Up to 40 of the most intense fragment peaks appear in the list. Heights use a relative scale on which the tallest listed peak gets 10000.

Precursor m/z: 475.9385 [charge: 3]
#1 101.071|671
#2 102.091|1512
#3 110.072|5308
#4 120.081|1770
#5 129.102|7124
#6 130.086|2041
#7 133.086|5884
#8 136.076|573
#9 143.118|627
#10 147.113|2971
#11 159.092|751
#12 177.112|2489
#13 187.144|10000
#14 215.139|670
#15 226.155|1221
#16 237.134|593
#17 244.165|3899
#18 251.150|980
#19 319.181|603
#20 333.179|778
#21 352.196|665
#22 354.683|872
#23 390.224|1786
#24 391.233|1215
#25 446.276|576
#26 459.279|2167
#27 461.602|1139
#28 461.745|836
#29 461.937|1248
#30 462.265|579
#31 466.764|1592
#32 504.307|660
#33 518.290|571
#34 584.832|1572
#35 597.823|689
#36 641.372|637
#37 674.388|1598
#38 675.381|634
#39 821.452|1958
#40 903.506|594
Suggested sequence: (carb)-TIHKYVHLFPK [99%]
Molecular formula: C69H104N18O15; Calculated monoisotopic mass: 1424.7929 Da; Error: +0.6 ppm; Bonds covered: 7 of 10; Protein: U5 small nuclear ribonucleoprotein 200 kDa helicase (SNRNP200, O75643); Residues: 1173-1183; Species: Homo sapiens; Neutral mass: 1424.794 Da; Order taken from the database: T1-I2, H3-K4, Y5-V6
Labelled peaks: 110.072: H immonium, 120.081: F immonium, 129.102: y1-H2O, 130.086: y1-NH3, 136.076: Y immonium, 147.113: y1, 226.155: y2-H2O, 244.165: y2, 390.224: y9³⁺, 391.233: y3, 461.745: b7²⁺, 518.290: b8²⁺, 584.832: y9²⁺, 641.372: y5, 903.506: y7

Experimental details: The origin of the sample is Homo sapiens. Experimental condition: strain: LoVo. Proteins were cut into peptides with trypsin. Fragmented using HCD.